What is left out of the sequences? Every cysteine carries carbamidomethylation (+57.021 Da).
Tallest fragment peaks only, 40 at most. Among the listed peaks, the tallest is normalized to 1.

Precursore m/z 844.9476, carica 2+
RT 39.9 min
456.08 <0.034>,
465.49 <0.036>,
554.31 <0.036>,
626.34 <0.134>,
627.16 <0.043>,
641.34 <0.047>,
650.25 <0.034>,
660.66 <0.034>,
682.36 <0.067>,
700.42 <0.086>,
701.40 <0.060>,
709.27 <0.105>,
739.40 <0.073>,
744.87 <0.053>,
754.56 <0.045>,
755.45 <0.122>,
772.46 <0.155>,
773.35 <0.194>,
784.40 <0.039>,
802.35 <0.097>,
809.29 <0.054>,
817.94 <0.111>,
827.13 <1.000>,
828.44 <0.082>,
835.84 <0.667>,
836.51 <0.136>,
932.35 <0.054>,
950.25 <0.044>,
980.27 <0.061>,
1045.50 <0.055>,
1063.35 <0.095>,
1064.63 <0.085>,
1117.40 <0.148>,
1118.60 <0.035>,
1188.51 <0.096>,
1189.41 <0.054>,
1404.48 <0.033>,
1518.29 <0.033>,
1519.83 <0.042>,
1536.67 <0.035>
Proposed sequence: EAATQAHQILGSTIDK[Label:13C(6)] (90%)
Modifications: a heavy SILAC label on K16; Molecular formula: C65[13C]6H119N21O26; Matched intensity: 42%; Bonds covered: 7 of 15; Protein match: Glutamine--tRNA ligase (Qars1, Q8BML9); Position in protein: 35-50; Organism: Mus musculus; Neutral mass: 1687.881 Da; Order not fixed by the main ion series: E1-A2, A3-Q5, Q8-I9, G11-D15
Peak assignments:
* 835.84 = precursor-H2O++
* 1117.40 = y10
* 626.34 = y6
* 709.27 = b7
* 1188.51 = y11
* 1063.35 = b10
* 700.42 = y13-H2O++
* 739.40 = y7
* 980.27 = y9
* 1045.50 = b10-H2O
* 932.35 = b9-H2O
* 809.29 = a8
* 744.87 = y14++
* 950.25 = b9
* 627.16 = y6 M+1
* 554.31 = b6-H2O
* 1536.67 = b15
* 1404.48 = b14-NH3

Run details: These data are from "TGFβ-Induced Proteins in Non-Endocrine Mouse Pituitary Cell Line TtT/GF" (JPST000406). The sample was taken from Mus musculus. The sample: strain: TtT/GF; material: cultured cells; silac mix: vehicle (light) and TGFβ (heavy); fraction: fraction 8. The digesting enzyme was trypsin. Analysis was carried out on LTQ Orbitrap. Fragments were measured at unit resolution, so match them within 0.5 m/z.